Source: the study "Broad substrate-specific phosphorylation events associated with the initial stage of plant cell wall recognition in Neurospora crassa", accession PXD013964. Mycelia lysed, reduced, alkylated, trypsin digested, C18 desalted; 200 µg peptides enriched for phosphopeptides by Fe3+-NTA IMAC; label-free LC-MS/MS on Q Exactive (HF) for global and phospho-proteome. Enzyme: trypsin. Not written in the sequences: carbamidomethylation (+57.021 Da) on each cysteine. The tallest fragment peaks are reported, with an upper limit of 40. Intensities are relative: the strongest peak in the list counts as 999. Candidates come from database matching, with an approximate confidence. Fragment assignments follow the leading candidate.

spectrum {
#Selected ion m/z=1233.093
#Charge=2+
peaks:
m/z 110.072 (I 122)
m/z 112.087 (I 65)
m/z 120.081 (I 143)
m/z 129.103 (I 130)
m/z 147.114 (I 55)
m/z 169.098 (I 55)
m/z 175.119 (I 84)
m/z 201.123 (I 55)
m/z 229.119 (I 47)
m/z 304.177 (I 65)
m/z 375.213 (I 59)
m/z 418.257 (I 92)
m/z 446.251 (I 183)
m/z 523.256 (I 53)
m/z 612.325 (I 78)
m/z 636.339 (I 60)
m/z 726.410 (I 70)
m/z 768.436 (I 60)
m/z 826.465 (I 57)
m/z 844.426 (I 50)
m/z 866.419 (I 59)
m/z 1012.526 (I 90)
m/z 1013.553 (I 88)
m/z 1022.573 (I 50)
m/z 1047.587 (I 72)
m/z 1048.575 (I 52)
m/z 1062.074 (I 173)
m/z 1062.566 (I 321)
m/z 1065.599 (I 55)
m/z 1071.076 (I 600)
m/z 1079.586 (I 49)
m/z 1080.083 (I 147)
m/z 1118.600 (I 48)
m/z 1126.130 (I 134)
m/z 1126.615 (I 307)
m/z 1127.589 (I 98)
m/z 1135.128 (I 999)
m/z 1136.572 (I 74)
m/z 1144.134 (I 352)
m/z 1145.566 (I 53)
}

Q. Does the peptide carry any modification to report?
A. Yes, modified as follows: phosphorylation on S6 and phosphorylation on S10.

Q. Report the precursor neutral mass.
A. It is 2464.171 Da, since (m/z − 1.00728) × 2 gives that value.

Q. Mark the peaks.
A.
| m/z | ion |
|---|---|
| 446.251 | b4 |
| 120.081 | Imm-F |
| 129.103 | y1-18 |
| 110.072 | Imm-H |
| 418.257 | a4 |
| 1012.526 | y9 |
| 612.325 | b6-98 |
| 112.087 | Imm-R-17 |
| 304.177 | b2 |
| 636.339 | y5 |
| 768.436 | b7-98 |
| 866.419 | b7 |
| 375.213 | b3 |
| 147.114 | y1 |
| 1145.566 | b10-98 |
| 523.256 | y4 |
| 844.426 | y7 |

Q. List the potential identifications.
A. RFAAPS(ph)RPLS(ph)PLPAHALFNDK
ID confidence: firm, 99%